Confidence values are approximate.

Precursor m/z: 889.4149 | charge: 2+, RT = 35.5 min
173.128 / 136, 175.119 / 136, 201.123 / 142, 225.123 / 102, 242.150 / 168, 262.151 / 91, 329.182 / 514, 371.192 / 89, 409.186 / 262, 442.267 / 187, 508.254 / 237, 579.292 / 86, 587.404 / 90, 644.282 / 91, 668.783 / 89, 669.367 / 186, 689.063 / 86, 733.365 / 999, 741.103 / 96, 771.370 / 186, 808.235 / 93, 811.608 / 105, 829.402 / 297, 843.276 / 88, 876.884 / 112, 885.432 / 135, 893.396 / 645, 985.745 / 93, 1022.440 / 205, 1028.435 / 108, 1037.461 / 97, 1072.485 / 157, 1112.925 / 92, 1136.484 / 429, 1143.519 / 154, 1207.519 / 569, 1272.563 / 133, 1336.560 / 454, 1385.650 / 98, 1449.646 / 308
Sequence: SLQLEANEC[+57.0215]PGAVM[+15.9949]SR
Certainty: 99%
Modified residues: carbamidomethylation on C9 and oxidation on M14
Chemical formula: C71H120N22O27S2
Monoisotopic mass: 1776.8135 Da
Intensity explained: 84%
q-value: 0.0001
Source protein: AP2 domain transcription factor AP2XII-1 (AP2XII1, S8EQW3)
Position in protein: 37-52
Organism: Toxoplasma gondii
Measured neutral mass: 1776.815 Da
Labelled peaks: {"a2": 173.128, "y1": 175.119, "b2": 201.123, "int LQ": 242.150, "y2": 262.151, "b3": 329.182, "int QLE": 371.192, "y3": 409.186, "b4": 442.267, "y4": 508.254, "y5": 579.292, "y12 2+": 668.783, "y7-CH4SO": 669.367, "y7": 733.365, "y8-CH4SO": 829.402, "b8": 885.432, "y8": 893.396, "y9": 1022.440, "b9-NH3": 1028.435, "y10-CH4SO": 1072.485, "y10": 1136.484, "y11-CH4SO": 1143.519, "y11": 1207.519, "y12-CH4SO": 1272.563, "y12": 1336.560, "y13-CH4SO": 1385.650, "y13": 1449.646}

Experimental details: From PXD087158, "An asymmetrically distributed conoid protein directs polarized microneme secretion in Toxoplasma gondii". The origin of the sample is Toxoplasma gondii ME49. Sample details: extract: streptavidin enrichment of biotinylated proteins, in-gel tryptic digest. Digestion enzyme: trypsin.